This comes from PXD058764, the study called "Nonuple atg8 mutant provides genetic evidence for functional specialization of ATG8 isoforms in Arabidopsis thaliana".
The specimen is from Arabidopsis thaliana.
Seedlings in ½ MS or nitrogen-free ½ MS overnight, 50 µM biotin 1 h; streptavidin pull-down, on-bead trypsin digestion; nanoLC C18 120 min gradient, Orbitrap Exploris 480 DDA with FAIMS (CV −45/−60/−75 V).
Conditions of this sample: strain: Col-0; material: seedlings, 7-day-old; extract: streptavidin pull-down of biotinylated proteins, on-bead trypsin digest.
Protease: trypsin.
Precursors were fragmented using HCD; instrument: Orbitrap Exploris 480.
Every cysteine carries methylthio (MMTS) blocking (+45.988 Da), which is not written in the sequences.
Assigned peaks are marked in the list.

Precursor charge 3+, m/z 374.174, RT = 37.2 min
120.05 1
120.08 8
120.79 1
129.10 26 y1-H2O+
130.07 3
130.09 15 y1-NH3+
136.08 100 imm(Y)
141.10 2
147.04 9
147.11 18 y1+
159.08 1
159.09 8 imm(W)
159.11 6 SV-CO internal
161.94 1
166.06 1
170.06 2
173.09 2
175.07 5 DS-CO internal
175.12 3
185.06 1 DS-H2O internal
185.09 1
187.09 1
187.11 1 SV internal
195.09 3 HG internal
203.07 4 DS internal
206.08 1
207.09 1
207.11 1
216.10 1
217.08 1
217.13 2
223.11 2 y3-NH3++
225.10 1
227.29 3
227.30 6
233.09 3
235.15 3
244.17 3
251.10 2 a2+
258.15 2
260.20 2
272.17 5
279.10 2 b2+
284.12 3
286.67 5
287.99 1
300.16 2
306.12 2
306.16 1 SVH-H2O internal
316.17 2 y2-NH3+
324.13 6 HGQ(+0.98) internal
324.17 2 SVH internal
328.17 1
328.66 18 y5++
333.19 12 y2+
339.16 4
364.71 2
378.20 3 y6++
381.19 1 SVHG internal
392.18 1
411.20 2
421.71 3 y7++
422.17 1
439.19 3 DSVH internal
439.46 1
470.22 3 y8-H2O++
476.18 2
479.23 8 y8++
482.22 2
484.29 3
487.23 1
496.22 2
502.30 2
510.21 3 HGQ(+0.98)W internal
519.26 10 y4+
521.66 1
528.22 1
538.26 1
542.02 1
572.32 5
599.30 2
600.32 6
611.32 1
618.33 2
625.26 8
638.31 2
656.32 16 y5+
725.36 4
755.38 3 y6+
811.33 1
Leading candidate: YDSVHGQ(+0.98)WK, probability 0.98
Calculated monoisotopic mass: 1119.4985 Da
Intensity explained: 66%
Backbone bonds with an ion: 7 of 8
Order taken from the database: G6-Q7